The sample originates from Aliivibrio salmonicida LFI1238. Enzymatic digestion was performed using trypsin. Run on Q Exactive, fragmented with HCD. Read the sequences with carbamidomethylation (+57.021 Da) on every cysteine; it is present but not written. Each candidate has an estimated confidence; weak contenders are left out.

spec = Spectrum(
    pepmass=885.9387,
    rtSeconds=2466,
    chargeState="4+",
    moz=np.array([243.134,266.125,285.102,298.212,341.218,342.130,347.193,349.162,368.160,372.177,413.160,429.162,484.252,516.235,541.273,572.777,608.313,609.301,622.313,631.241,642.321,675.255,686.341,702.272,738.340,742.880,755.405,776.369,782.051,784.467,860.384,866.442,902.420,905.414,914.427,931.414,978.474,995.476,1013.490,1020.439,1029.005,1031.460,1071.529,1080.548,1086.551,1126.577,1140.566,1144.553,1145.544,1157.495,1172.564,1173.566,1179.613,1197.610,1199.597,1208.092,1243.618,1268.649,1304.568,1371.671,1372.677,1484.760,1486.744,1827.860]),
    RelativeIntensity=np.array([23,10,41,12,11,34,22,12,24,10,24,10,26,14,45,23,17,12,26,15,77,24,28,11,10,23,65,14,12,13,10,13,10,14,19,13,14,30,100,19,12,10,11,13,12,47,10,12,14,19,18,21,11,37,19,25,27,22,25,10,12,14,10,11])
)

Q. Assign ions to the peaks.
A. 347.19 is y(3), 484.25 is y(4), 541.27 is y(5), 642.32 is y(6), 755.41 is y(7), 1013.49 is y(9), 1126.58 is y(10), 1197.61 is y(11), 1268.65 is y(12), 1827.86 is y(17), 914.43 is y(17) 2+, 978.47 is y(18) 2+, 1029.01 is y(19) 2+, 285.10 is b(2), 413.16 is b(3), 675.26 is b(5), 902.42 is b(7), 1031.46 is b(8), 516.24 is b(8) 2+, 1144.55 is b(9), 572.78 is b(9) 2+, 1243.62 is b(10), 622.31 is b(10) 2+, 1371.67 is b(11), 686.34 is b(11) 2+, 1484.76 is b(12), 742.88 is b(12) 2+, 1071.53 is b(18) 2+, 1172.56 is b(20) 2+, 782.05 is b(20) 3+, 1208.09 is b(21) 2+, 866.44 is y(8)-H2O, 995.48 is y(9)-H2O, 1179.61 is y(11)-H2O, 905.41 is y(17)-H2O 2+, 1140.57 is y(21)-H2O 2+, 349.16 is b(3)-CH4SO, 1080.55 is b(9)-CH4SO, 243.13 is int. EL, 266.13 is int. HQ, 341.22 is int. LVQ, 342.13 is int. PED, 372.18 is int. LEE, 429.16 is int. PEDS, 631.24 is int. PEDSMA, 1372.68 is b(11) M+1

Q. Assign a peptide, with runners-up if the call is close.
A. {"M[Oxidation]HQFDKVELVQITKPEDSMAALEELTGHAEK": "almost certain"}
Probably co-isolated: GYFVFHDAYGYFER, charge 2, m/z 885.90; its peaks: 368.16 is b(3), 1020.44 is y(8), 1157.50 is y(9), 1304.57 is y(10)